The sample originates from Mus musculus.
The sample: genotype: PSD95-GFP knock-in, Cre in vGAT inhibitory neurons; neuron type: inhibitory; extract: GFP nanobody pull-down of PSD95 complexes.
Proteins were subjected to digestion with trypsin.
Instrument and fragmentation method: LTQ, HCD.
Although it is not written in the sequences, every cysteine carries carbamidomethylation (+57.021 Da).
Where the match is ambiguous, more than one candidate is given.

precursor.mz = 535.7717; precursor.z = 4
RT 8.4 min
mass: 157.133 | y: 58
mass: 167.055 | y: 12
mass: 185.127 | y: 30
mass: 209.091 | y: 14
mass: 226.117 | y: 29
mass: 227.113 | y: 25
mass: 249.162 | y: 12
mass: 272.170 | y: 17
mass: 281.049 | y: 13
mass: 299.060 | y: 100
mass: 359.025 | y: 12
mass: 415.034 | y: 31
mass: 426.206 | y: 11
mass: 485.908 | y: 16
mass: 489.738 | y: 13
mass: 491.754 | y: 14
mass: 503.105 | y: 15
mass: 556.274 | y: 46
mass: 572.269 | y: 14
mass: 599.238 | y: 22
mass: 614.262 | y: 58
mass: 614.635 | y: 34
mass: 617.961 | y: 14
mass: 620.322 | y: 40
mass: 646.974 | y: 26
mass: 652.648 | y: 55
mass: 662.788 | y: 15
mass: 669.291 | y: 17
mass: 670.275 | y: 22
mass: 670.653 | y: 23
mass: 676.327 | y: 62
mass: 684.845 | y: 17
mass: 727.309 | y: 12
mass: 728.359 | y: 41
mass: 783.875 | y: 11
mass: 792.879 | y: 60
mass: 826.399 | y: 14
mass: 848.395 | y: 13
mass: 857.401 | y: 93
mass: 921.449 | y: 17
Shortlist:
- LANKEESEKERPEEQAPR, 99%
Modified residues: none
Molecular formula: C88H146N28O34
Matched intensity: 57%
Bond coverage: 12 of 17
Species: Mus musculus
Precursor neutral mass: 2139.058 Da
Ion assignments:
mass: 157.133 | y: 58 | id: a(2)
mass: 167.055 | y: 12 | id: ?
mass: 185.127 | y: 30 | id: b(2)
mass: 209.091 | y: 14 | id: ?
mass: 226.117 | y: 29 | id: ?
mass: 227.113 | y: 25 | id: ?
mass: 249.162 | y: 12 | id: ?
mass: 272.170 | y: 17 | id: y(2)
mass: 281.049 | y: 13 | id: ?
mass: 299.060 | y: 100 | id: ?
mass: 359.025 | y: 12 | id: ?
mass: 415.034 | y: 31 | id: ?
mass: 426.206 | y: 11 | id: ?
mass: 485.908 | y: 16 | id: y(12)^3+
mass: 489.738 | y: 13 | id: y(16)^4+
mass: 491.754 | y: 14 | id: y(8)^2+
mass: 503.105 | y: 15 | id: ?
mass: 556.274 | y: 46 | id: y(9)^2+
mass: 572.269 | y: 14 | id: ?
mass: 599.238 | y: 22 | id: ?
mass: 614.262 | y: 58 | id: ?
mass: 614.635 | y: 34 | id: y(15)^3+
mass: 617.961 | y: 14 | id: ?
mass: 620.322 | y: 40 | id: y(10)^2+
mass: 646.974 | y: 26 | id: ?
mass: 652.648 | y: 55 | id: y(16)^3+
mass: 662.788 | y: 15 | id: ?
mass: 669.291 | y: 17 | id: ?
mass: 670.275 | y: 22 | id: ?
mass: 670.653 | y: 23 | id: ?
mass: 676.327 | y: 62 | id: y(17)^3+
mass: 684.845 | y: 17 | id: y(11)^2+
mass: 727.309 | y: 12 | id: ?
mass: 728.359 | y: 41 | id: y(12)^2+
mass: 783.875 | y: 11 | id: y(13)-H2O^2+
mass: 792.879 | y: 60 | id: y(13)^2+
mass: 826.399 | y: 14 | id: y(7)
mass: 848.395 | y: 13 | id: y(14)-H2O^2+
mass: 857.401 | y: 93 | id: y(14)^2+
mass: 921.449 | y: 17 | id: y(15)^2+